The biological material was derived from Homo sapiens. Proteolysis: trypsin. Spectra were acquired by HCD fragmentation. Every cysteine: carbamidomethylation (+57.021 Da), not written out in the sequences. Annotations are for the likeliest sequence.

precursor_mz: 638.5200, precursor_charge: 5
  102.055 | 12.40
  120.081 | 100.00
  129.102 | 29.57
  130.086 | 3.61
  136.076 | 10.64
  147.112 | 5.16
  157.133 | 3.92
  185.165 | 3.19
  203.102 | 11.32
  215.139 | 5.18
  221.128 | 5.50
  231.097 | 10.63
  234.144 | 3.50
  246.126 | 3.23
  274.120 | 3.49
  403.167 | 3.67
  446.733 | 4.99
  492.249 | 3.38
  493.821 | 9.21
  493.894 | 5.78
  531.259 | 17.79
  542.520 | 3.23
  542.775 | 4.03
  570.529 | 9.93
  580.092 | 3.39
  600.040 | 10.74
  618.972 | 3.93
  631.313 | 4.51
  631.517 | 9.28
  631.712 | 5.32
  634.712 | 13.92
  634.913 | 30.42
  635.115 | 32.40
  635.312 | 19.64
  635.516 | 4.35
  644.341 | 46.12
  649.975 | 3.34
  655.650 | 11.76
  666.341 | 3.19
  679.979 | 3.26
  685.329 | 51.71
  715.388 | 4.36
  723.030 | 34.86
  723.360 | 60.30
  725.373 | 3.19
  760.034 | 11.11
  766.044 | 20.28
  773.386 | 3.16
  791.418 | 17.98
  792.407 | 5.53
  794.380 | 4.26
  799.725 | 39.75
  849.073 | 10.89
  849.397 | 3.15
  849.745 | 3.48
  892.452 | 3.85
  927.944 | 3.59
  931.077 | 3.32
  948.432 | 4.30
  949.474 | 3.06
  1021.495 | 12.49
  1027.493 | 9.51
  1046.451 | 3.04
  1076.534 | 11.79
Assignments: 102.06 [imm(E)] | 120.08 [imm(F)] | 129.10 [y1-H2O+] | 130.09 [y1-NH3+] | 136.08 [imm(Y)] | 147.11 [y1+] | 203.10 [int. TE-CO] | 231.10 [int. TE] | 234.14 [y2+] | 246.13 [int. CL-CO] | 274.12 [int. CL] | 446.73 [b7++] | 492.25 [y4-NH3+] | 531.26 [b4+] | 634.71 [prec-H2O^5] | 634.91 [prec-NH3^5] | 635.12 [prec-NH3^5 13C] | 635.31 [prec-NH3^5 13C2] | 635.52 [prec-NH3^5 13C3] | 644.34 [b5+] | 685.33 [y16+++] | 723.03 [y17+++] | 723.36 [y17+++ 13C] | 766.04 [y18+++] | 791.42 [b6+] | 799.73 [y19+++] | 892.45 [b7+] | 948.43 [y7+] | 1021.50 [b8+] | 1027.49 [y16++] | 1076.53 [y8+]
Candidate peptides:
1) KCLELFTELAEDKENYKKFYEQFSK with an M+1 precursor, 90%
Molecular formula: C146H219N33O45S
Monoisotopic mass: 3186.5584 Da
Intensity explained: 78%
Backbone bonds with an ion: 10 of 24
Protein: Heat shock protein HSP 90-alpha (HSP90AA1, P07900)
Protein positions: 419-443
Precursor neutral mass: 3187.564 Da (M+1 peak)
Residues whose order the peaks leave open: K1-E4, A10-K17, F19-F23